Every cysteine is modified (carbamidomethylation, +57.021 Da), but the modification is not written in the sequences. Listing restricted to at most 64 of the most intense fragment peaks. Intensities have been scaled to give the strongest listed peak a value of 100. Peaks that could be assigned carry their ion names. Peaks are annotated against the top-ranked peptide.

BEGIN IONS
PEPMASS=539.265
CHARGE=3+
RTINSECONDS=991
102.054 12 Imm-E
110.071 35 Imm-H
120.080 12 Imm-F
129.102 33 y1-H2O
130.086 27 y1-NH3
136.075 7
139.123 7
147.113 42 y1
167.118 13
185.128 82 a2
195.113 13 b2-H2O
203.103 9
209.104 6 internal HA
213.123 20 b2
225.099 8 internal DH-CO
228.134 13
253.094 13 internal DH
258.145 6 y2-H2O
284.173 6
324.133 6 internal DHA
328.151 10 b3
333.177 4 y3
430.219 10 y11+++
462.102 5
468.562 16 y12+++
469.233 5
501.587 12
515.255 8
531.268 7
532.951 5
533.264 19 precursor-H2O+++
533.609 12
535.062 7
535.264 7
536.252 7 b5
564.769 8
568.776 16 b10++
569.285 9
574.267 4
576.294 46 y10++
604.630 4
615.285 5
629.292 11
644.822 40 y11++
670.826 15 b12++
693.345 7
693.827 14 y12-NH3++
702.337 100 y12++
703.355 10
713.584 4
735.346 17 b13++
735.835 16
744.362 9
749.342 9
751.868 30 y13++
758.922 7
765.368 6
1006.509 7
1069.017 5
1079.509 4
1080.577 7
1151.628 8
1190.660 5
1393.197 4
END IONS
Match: (ac)-AVDHATNRTQFGEK
Probability correct: 0.99
Alternative assignments: nothing close
Modified residues: acetylation on the N-terminus | Formula: C68H106N22O24 | Intensity explained: 71% | Species: Homo sapiens | Neutral mass: 1614.773 Da | Order not fixed by the main ion series: T6-Q10

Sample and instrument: organism=Homo sapiens. Protein cleavage by trypsin. Fragmentation by HCD.